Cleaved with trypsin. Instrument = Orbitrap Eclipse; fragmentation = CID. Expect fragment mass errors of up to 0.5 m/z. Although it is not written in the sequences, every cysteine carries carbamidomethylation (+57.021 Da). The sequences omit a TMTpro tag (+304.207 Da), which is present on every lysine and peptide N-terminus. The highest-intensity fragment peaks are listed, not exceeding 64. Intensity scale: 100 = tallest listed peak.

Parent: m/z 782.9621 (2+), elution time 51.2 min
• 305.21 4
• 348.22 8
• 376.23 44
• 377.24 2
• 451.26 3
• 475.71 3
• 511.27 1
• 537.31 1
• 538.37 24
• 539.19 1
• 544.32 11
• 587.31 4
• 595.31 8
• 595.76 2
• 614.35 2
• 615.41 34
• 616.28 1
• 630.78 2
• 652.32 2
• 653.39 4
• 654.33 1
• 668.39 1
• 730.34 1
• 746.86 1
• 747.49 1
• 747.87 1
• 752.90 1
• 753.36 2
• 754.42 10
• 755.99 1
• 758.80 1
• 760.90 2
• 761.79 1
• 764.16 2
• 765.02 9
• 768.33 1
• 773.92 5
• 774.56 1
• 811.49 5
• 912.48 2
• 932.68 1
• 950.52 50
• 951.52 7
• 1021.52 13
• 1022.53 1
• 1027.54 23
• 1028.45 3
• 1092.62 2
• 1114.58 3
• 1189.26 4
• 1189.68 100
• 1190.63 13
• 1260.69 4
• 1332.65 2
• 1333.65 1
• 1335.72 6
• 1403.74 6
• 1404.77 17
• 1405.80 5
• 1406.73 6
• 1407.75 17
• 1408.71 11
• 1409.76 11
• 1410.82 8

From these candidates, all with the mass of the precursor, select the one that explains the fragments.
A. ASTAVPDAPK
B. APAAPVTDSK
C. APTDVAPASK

B. Matched b and y ions by option: 5 for A, 18 for B and 8 for C.

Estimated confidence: almost certain
Fragment assignments: y1 (451.26) | y2 (538.37) | y3 (653.39) | y4 (754.42) | y6 (950.52) | y6^2 (475.71) | y7 (1021.52) | y9 (1189.68) | y9^2 (595.31) | b1 (376.23) | b3 (544.32) | b4 (615.41) | b6 (811.49) | b8 (1027.54) | b9 (1114.58) | a1 (348.22) | a4 (587.31) | prec-18^2 (773.92) | b1+i (377.24) | y2+i (539.19) | b4+i (616.28) | y3+i (654.33) | y6+i (951.52) | y7+i (1022.53) | b8+i (1028.45) | y9+i (1190.63)